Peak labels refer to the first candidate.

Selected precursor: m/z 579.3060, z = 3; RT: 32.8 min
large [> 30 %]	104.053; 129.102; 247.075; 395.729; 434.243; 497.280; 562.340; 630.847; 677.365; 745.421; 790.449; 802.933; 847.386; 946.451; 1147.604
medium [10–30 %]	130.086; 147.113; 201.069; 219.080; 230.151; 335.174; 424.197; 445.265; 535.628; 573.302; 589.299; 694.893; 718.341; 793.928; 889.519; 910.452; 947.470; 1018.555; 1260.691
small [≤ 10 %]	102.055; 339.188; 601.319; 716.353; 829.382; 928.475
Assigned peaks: y1 +K at 147.113, y3 +GM at 335.174, y4 +V at 434.243, y5 +K at 562.340, y6 +D at 677.365, y6^2 at 339.188, y7 +L at 790.449, y7^2 at 395.729, y8 +V at 889.519, y8^2 at 445.265, y9 +E at 1018.555, y10 +E at 1147.604, y11 +I at 1260.691, y11^2 at 630.847, y12^2 +K at 694.893, y13^2 +T at 745.421, y13^3 at 497.280, y14^2 +D at 802.933, y14^3 at 535.628, b2 +MD at 247.075, b5 +TKI at 589.299, b6 +E at 718.341, b7 +E at 847.386, b7^2 at 424.197, b8 +V at 946.451, y1-18 at 129.102, y1-17 at 130.086, y14-18^2 at 793.928, b7-18 at 829.382, a2 at 219.080, precursor-18^3 at 573.302, int(TK) at 230.151, immonium E at 102.055, immonium M at 104.053
Candidates:
  MDTKIEEVLDKVGMK (confident, 99%)
Modified residues: none
Theoretical neutral mass: 1734.8896 Da
Explained intensity: 94%
Bonds covered: 13 of 14
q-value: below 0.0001
From protein: Cell division ATP-binding protein FtsE (Celly_2285, F0RGB4)
Location: 118-132
Taxon: Cellulophaga lytica
Measured neutral mass: 1734.896 Da
Order taken from the database: G13-M14

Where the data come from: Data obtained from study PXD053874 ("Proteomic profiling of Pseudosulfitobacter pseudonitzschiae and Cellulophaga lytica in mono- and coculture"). Species in the dataset: Cellulophaga lytica and Pseudosulfitobacter pseudonitzschiae. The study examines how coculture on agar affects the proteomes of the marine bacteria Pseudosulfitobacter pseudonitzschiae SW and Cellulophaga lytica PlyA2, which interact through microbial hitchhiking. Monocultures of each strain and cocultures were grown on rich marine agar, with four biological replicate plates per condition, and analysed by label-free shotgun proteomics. Recorded for this sample: material: cells from agar colonies; medium: RMAR agar (1.2% agar). Proteolysis: trypsin. The instrument in this experiment was Orbitrap Exploris 480; ions were fragmented by HCD.